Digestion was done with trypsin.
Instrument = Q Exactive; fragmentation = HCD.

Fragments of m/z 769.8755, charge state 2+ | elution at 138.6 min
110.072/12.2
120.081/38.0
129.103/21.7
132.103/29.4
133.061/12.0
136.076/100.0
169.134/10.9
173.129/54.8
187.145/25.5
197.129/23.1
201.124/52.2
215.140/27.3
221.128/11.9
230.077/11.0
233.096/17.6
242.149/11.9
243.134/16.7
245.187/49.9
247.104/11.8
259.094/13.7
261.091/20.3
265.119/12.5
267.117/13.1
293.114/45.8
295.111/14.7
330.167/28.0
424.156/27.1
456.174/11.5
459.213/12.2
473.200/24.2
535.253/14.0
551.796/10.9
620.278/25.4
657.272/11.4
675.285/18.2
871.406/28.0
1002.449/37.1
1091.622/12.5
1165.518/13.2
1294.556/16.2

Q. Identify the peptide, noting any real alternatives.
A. SLEETDPVMYEIL
Posterior probability: 99%
Runners-up: none

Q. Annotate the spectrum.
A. 132.103 [y1], 136.076 [Imm-Y], 169.134 [internal-PV-CO], 173.129 [a2], 197.129 [internal-PV], 201.124 [b2], 215.140 [internal-LE-CO], 243.134 [internal-LE], 245.187 [y2], 259.094 [internal-EE], 265.119 [internal-YE-CO], 267.117 [internal-MY-CO], 293.114 [internal-YE], 295.111 [internal-MY], 330.167 [b3], 424.156 [internal-MYE], 459.213 [b4], 620.278 [internal-PVMYE], 657.272 [b6-H2O], 675.285 [b6], 871.406 [b8], 1002.449 [b9], 1165.518 [b10], 1294.556 [b11]